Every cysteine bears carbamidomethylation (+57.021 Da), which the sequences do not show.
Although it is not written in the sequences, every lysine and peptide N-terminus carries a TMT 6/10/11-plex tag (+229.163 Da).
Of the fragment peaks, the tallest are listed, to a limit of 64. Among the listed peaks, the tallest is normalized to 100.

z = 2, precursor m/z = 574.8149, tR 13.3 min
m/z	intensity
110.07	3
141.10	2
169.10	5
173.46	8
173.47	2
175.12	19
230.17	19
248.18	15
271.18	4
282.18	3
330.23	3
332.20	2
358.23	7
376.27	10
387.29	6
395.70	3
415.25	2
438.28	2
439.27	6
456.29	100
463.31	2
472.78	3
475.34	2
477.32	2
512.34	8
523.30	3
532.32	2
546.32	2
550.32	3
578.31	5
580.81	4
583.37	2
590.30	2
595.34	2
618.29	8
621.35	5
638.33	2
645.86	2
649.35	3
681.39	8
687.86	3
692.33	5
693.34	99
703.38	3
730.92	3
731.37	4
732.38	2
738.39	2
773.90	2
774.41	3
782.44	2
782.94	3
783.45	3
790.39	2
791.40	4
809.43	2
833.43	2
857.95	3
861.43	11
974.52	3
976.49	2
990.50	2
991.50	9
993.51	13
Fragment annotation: [(456.29, "y4"), (693.34, "b4"), (230.17, "cleaved tag"), (175.12, "y1"), (861.43, "b6"), (358.23, "b1"), (439.27, "y4-NH3"), (169.10, "internal PA"), (578.31, "b3"), (271.18, "y2-NH3"), (791.40, "y7"), (974.52, "b7"), (330.23, "a1"), (550.32, "a3"), (282.18, "internal PAL"), (833.43, "a6"), (141.10, "internal PA-CO"), (415.25, "b2"), (790.39, "b5"), (438.28, "y4-H2O")]
Proposed peptide: QGYDPALR [high]
Molecular formula: C48[13C]4H82N13[15N]O15
Mass error: -3.1 ppm
Share of listed intensity explained: 63%
Source protein: Tetratricopeptide SHNi-TPR domain-containing protein (CTHT_0062470, G0SE53)
Position in protein: 319-326
Organism: Chaetomium thermophilum

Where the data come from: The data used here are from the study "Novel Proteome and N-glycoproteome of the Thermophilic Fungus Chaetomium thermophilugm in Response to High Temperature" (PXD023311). Organism(s): Thermochaetoides thermophila. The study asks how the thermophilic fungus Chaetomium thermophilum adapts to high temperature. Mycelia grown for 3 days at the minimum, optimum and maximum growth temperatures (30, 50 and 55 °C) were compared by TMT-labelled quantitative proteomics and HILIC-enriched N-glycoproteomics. Enzyme used for proteolysis: trypsin. Note that the data were acquired on Q Exactive Plus with HCD fragmentation.